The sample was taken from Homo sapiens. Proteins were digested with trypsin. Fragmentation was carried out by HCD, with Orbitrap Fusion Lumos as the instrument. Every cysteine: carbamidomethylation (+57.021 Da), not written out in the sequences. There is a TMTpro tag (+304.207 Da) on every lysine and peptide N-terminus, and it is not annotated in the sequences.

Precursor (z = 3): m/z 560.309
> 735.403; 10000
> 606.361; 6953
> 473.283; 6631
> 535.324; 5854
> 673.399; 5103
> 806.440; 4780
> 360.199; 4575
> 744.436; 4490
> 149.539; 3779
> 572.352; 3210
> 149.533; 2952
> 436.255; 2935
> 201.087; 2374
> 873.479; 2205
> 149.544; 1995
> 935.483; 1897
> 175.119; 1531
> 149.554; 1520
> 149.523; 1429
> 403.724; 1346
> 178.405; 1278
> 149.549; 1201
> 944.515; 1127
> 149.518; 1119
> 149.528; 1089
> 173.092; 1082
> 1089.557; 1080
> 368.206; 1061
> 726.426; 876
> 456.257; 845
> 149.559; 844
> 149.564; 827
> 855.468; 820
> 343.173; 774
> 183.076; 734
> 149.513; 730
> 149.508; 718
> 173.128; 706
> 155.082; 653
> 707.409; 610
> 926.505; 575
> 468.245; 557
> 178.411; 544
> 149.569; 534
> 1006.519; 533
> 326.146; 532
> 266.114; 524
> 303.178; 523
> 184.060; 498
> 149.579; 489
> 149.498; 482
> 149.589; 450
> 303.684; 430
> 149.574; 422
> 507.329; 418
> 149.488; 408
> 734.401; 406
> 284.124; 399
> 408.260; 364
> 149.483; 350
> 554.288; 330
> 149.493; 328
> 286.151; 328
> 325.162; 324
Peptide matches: {"MVAEAEATVLGQR": "near certain"}
Modified residues: only the fixed ones
Monoisotopic mass: 1677.9044 Da
Bond coverage: 12 of 12
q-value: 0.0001
Protein match: Cingulin (CGN, Q9P2M7)
Protein positions: 705-717
Order not shown by the fragments: none
Identified fragments: 735.403 (b4) | 606.361 (b3) | 473.283 (y4) | 535.324 (b2) | 673.399 (y6) | 806.440 (b5) | 360.199 (y3) | 744.436 (y7) | 572.352 (y5) | 436.255 (b1) | 201.087 (AE internal) | 873.479 (y8) | 935.483 (b6) | 175.119 (y1) | 944.515 (y9) | 173.092 (AT internal) | 1089.557 (b8-H2O) | 726.426 (y7-H2O) | 456.257 (y4-NH3) | 855.468 (y8-H2O) | 343.173 (y3-NH3) | 183.076 (AE-H2O internal) | 155.082 (AT-H2O internal) | 707.409 (a4) | 926.505 (y9-H2O) | 1006.519 (b7) | 303.178 (y2) | 507.329 (a2) | 408.260 (a1) | 286.151 (y2-NH3)